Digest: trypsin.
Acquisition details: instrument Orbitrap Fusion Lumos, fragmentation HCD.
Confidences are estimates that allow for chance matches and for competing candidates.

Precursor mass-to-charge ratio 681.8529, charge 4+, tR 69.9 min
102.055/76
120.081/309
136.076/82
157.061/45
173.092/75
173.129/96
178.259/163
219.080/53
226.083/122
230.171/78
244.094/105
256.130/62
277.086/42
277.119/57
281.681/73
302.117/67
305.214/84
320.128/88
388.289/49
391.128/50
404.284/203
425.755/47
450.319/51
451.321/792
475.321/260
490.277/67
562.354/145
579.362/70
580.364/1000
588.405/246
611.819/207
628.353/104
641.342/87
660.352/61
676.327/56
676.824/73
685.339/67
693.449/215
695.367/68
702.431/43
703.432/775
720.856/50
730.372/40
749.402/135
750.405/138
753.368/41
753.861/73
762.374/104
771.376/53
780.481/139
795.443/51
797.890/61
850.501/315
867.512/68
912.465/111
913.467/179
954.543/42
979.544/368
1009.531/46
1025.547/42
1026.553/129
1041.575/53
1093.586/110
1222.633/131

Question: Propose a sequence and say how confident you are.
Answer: [TMTpro]-VALDFENEM[Oxidation]ATAASSSSLEK[TMTpro], probability 99%

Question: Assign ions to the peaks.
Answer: imm. E = 102.055, imm. F = 120.081, AT internal = 173.092, M[Oxidation]A internal = 219.080, EN-H2O internal = 226.083, EN internal = 244.094, EM[Oxidation] internal = 277.086, FE internal = 277.119, y2-H2O²⁺ = 281.681, M[Oxidation]AT-H2O internal = 302.117, intact tag = 305.214, M[Oxidation]AT internal = 320.128, NEM[Oxidation] internal = 391.128, b1 = 404.284, y1 = 451.321, b2 = 475.321, y2-H2O = 562.354, y2 = 580.364, b3 = 588.405, y3 = 693.449, b4 = 703.432, y4 = 780.481, b5 = 850.501, y5 = 867.512, y6 = 954.543, b6 = 979.544, y7 = 1041.575, b7 = 1093.586, b8 = 1222.633

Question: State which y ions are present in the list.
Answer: y1, y2, y3, y4, y5, y6 and y7.

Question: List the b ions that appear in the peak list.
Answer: b1, b2, b3, b4, b5, b6, b7 and b8.